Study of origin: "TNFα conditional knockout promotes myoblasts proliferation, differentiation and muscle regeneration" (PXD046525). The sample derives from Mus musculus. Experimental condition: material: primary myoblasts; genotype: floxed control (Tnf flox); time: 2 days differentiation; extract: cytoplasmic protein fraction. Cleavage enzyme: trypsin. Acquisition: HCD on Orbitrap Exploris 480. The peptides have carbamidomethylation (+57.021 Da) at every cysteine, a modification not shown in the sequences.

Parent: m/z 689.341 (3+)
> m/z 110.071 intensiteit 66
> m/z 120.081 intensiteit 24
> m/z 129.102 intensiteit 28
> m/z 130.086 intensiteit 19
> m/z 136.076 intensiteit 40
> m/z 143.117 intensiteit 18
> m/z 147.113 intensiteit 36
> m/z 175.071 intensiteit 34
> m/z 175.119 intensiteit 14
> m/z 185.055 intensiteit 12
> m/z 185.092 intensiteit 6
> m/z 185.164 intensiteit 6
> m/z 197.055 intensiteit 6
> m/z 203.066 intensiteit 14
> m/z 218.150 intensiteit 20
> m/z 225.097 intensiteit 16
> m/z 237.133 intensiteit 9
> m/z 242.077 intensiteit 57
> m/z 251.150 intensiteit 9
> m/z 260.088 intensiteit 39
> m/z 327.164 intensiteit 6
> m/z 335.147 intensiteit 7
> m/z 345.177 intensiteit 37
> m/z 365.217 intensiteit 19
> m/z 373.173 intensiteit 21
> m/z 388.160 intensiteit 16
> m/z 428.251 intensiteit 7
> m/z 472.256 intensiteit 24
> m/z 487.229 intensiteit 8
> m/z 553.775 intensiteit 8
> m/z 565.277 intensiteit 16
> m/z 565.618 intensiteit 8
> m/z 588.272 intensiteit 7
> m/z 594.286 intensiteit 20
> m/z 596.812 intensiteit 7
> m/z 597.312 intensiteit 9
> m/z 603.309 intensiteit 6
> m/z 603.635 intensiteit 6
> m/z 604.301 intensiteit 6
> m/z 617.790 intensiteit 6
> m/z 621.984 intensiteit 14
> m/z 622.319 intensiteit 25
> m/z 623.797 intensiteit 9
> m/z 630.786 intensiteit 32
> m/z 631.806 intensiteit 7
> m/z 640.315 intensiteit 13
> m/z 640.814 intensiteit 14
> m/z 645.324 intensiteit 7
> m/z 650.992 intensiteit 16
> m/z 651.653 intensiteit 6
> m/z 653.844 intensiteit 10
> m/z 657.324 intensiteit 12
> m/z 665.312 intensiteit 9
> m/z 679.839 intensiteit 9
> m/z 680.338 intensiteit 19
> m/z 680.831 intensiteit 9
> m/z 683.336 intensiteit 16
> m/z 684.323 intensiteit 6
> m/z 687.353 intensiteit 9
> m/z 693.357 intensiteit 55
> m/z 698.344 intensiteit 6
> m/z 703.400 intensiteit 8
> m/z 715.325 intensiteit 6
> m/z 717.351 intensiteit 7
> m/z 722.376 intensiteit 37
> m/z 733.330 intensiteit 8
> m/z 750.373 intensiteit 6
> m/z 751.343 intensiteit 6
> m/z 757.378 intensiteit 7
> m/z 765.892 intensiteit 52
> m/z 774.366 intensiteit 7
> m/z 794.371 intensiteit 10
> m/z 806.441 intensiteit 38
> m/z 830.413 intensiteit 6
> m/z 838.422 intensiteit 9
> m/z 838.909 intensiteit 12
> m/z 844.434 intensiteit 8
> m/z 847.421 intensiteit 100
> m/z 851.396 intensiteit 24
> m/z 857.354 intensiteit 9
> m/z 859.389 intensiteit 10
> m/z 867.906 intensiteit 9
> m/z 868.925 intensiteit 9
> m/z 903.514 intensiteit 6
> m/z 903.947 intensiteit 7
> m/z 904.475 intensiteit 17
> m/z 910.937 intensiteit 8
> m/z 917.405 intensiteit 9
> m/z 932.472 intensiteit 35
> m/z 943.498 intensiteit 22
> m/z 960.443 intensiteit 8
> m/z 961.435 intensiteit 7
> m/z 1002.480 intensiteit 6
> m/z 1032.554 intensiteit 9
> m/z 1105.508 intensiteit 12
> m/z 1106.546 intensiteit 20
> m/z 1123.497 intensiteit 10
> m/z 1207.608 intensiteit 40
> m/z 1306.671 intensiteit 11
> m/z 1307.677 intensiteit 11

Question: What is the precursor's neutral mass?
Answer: Computed: 2065.001 Da. Method: (m/z − 1.00728) × 3.

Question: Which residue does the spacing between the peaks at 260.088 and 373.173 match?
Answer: Between the peaks lies a gap of 113.085, matching leucine or isoleucine (L/I), for which the residue mass is 113.084.

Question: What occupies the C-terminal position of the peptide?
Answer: It is lysine (K).

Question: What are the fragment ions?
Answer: 110.071 (imm. H); 120.081 (imm. F); 129.102 (y1-H2O); 130.086 (y1-NH3); 136.076 (imm. Y); 147.113 (y1); 175.071 (a2); 185.055 (b2-H2O); 203.066 (b2); 218.150 (y2); 225.097 (SH internal); 237.133 (HV internal); 242.077 (b3-H2O); 251.150 (HI internal); 260.088 (b3); 345.177 (a4); 365.217 (y3); 373.173 (b4); 388.160 (YSH internal); 472.256 (y8++); 487.229 (YSHV internal); 553.775 (y9++); 594.286 (y5); 604.301 (y10++); 621.984 (y16+++); 622.319 (y16+++ isotope); 630.786 (b11++); 645.324 (y11-NH3++); 650.992 (y17+++); 653.844 (y11++); 683.336 (precursor-H2O+++); 693.357 (y6); 722.376 (y12++); 757.378 (y13-NH3++); 765.892 (y13++); 806.441 (y7); 838.422 (y14-H2O++); 838.909 (y14-NH3++); 847.421 (y14++); 851.396 (b15++); 859.389 (b8); 903.947 (y15++); 932.472 (y16++); 943.498 (y8); 960.443 (b9); 1105.508 (b10-H2O); 1106.546 (y9); 1123.497 (b10); 1207.608 (y10); 1306.671 (y11); 1307.677 (y11 isotope)

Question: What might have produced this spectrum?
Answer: DSGIYSHVTYHIVNDFAK - 0.99